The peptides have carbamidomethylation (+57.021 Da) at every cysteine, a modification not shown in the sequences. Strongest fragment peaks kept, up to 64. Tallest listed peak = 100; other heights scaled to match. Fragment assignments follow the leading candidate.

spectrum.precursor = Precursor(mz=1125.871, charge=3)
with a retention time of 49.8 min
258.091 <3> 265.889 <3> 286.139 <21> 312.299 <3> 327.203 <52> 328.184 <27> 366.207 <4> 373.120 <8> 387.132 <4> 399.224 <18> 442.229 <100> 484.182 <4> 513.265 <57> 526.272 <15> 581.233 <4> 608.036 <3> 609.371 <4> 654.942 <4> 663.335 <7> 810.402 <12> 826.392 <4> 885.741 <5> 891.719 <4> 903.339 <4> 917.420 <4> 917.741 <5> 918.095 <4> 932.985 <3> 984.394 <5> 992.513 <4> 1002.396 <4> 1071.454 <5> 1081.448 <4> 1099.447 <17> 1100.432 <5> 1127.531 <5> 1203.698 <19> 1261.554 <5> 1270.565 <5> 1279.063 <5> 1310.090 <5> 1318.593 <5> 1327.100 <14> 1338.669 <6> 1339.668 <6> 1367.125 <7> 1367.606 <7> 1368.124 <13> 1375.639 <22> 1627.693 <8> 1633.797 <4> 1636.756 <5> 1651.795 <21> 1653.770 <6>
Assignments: [(442.229, "b4"), (513.265, "b5"), (327.203, "b3"), (328.184, "internal IVD"), (286.139, "internal VDA"), (1651.795, "y13"), (399.224, "internal IVDA"), (526.272, "y4"), (1327.100, "y22++"), (810.402, "y6"), (663.335, "y5"), (1339.668, "y10 isotope"), (1338.669, "y10"), (1318.593, "y22-NH3++"), (484.182, "internal PPCE"), (1633.797, "y13-H2O"), (387.132, "internal PCE"), (258.091, "internal PC")]
Sequences that fit:
1. [Carbamyl]-AIVDALPPPCESACTVPTDVDKWFHHQKN	fairly confident, 90%
Modifications: carbamylation on the N-terminus
Theoretical neutral mass: 3374.5812 Da
Share of listed intensity explained: 63%
Protein's organism: Homo sapiens
Measured neutral mass: 3374.591 Da

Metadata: Species sampled: Homo sapiens. Sample conditions: material: lung tissue; clinical group: lung squamous cell carcinoma tumor; method: label-free LC-MS/MS, Q Exactive, basic reversed-phase fractionation; fraction: bRPLC fraction 04. Fragmented by HCD.